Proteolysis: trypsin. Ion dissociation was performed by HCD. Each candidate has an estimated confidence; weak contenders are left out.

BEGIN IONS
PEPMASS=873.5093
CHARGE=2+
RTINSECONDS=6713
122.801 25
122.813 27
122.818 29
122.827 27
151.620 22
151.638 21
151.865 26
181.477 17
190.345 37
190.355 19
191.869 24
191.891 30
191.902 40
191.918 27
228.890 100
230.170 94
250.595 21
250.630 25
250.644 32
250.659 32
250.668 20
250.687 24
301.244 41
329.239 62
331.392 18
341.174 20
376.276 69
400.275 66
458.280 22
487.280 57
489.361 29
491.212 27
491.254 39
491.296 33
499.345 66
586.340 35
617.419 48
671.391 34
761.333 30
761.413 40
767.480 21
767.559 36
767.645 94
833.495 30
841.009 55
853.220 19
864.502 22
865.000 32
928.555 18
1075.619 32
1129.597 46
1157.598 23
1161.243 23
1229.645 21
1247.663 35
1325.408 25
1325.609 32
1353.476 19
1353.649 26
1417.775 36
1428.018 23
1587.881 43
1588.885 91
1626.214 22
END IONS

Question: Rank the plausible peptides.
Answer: (tmt)-VAVGDELTDQLK(tmt)
Assignment confidence: firm
Lower-ranked matches: -

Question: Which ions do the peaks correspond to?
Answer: 376.28 is y1, 489.36 is y2, 617.42 is y3, 833.50 is y5, 1075.62 is y7, 1247.66 is y9, 1417.78 is y11, 329.24 is b1, 400.28 is b2, 499.35 is b3, 671.39 is b5, 1129.60 is b9, 301.24 is a1, 864.50 is p-H2O 2+, 865.00 is p-NH3 2+, 230.17 is intact tag

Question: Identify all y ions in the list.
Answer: y1, y2, y3, y5, y7, y9 and y11.

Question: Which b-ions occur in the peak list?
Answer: b1, b2, b3, b5 and b9.